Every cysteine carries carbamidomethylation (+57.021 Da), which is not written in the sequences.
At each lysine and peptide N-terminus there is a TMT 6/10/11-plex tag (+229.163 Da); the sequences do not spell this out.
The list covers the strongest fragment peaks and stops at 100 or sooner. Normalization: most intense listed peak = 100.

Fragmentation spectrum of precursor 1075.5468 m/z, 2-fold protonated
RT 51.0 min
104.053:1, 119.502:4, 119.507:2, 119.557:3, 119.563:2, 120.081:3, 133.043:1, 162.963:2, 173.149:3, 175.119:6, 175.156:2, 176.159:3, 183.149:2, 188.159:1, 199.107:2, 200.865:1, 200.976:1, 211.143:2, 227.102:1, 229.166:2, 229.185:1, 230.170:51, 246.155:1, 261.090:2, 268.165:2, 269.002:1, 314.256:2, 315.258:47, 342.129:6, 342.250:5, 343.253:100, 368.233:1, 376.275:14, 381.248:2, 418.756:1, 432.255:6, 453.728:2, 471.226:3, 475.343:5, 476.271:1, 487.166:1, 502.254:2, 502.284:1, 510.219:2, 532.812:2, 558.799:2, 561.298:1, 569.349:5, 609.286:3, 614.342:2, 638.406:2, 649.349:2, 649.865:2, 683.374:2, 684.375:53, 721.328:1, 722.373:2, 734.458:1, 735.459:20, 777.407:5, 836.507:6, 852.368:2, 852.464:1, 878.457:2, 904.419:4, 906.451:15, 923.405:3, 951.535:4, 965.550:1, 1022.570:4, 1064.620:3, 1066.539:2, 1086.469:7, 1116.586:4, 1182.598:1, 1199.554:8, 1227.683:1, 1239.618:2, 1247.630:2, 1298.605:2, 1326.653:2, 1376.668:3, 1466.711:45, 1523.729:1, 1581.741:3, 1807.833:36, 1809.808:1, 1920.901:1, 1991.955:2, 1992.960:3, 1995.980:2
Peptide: IPEDPAVIYAMCESVAR [very strong, 99%]
Modifications: only the fixed ones
Monoisotopic mass: 2149.0751 Da
Mass error: +1.9 ppm
Intensity explained: 71%
Bond coverage: 13 of 16
Neutral mass: 2149.079 Da
Order not fixed by the main ion series: P2-E3, P5-A6, S14-V15
Ion assignments: immonium M (104.05); immonium C(cam) (133.04); y1 (175.12); int. PE-CO (199.11); int. PE (227.10); cleaved tag (230.17); y2 (246.16); int. PAV (268.17); a1 (315.26); int. PED (342.13); b1 (343.25); int. PAVI (381.25); y4 (432.26); int. PEDPA (510.22); y5 (561.30); b3 (569.35); int. PEDPAV (609.29); b4 (684.38); y6 (721.33); y7 (852.37); b6 (852.46); y16++ (904.42); y8 (923.41); b7 (951.54); b8 (1064.62); precursor-H2O++ (1066.54); y9 (1086.47); y10 (1199.55); b9 (1227.68); y13 (1466.71); y14 (1581.74); y16 (1807.83)

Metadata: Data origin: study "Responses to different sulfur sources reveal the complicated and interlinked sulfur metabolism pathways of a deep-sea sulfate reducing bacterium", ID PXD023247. Taxonomy: Oceanidesulfovibrio marinus. Experimental condition: run type: fraction series; strain: CS1; material: cells. Cleavage enzyme: trypsin. Mass spectrometer Q Exactive Plus, fragmentation HCD.